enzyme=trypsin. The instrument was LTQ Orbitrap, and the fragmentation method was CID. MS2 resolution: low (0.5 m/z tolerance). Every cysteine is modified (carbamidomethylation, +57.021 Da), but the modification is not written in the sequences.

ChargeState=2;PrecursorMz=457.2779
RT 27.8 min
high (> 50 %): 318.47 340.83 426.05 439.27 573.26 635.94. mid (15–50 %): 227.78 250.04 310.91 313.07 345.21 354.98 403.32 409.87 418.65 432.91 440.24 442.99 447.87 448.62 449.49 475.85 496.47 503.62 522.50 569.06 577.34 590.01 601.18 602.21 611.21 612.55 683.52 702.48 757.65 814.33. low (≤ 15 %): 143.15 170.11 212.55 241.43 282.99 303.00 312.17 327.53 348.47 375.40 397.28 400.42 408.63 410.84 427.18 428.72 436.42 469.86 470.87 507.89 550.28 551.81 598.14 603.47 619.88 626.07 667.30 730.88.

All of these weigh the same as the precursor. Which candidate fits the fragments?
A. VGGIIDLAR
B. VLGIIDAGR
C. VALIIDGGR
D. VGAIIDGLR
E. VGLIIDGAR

D; VGAIIDGLR. b and y ions matched: 4 for A, 5 for B, 2 for C, 8 for D and 6 for E.

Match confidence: 98%
Assignments:
ion	m/z
y3	345.21
y5	573.26
y8	814.33
b6	569.06